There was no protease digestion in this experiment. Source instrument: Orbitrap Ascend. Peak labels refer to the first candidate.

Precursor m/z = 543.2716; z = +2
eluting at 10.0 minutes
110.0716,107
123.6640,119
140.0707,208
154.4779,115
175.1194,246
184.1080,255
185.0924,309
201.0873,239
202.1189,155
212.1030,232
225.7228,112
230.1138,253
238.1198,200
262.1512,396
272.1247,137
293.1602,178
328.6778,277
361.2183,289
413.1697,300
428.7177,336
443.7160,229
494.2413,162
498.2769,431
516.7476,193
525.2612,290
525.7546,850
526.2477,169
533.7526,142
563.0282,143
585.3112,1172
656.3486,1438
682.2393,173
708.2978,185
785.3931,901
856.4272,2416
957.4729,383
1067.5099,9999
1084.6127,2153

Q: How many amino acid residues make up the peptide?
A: Residue count: 10.

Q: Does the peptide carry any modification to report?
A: Negative.

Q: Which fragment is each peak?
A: y1 (175.1194), y2 (262.1512), y3 (361.2183), y4 (498.2769), y5 (585.3112), y5++ (293.1602), y6 (656.3486), y6++ (328.6778), y7 (785.3931), y8 (856.4272), y8++ (428.7177), y9 (957.4729), b2 (230.1138), b2-H2O (212.1030), b4-NH3 (413.1697), b7-NH3 (708.2978), a2 (202.1189), internal AEA (272.1247), imm H (110.0716)

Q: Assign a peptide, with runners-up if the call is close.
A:
- QTAEASHVSR (near certain, 99%)

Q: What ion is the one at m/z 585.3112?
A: m/z 585.3112 is due to y5, that is, the last 5 residues (SHVSR), charge 1+.

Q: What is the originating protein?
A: Ankyrin repeat and LEM domain-containing protein 2 (ANKLE2, Q86XL3), residues 499 to 508.

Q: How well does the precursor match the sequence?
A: That is an error of +2.3 ppm, since the calculated m/z is 543.2703.